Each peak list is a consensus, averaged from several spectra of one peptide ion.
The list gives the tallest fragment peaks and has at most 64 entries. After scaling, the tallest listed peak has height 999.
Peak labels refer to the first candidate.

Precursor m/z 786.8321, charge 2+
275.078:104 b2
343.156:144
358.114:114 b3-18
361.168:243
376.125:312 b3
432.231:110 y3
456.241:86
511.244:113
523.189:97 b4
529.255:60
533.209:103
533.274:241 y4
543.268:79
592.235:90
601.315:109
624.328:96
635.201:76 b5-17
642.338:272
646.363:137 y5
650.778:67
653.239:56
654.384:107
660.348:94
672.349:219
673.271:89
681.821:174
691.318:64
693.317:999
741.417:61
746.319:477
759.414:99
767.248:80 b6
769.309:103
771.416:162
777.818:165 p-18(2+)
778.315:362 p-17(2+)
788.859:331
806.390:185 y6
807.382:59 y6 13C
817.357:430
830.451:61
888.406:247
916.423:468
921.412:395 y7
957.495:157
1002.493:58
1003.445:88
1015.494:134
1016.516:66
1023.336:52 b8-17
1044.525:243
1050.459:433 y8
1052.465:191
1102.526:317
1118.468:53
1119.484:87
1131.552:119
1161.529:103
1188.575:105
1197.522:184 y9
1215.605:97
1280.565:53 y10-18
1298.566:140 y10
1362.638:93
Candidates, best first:
* C[Carbamidomethyl]NTFEDC[Carbamidomethyl]ITWAR - very high, 99%
Modified residues: carbamidomethylation on C1 and carbamidomethylation on C7 | Chemical formula: C66H97N19O22S2 | Monoisotopic mass: 1571.6497 Da | Matched intensity: 30%

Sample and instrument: The sample originates from Zea mays. Precursor fragmentation: CID.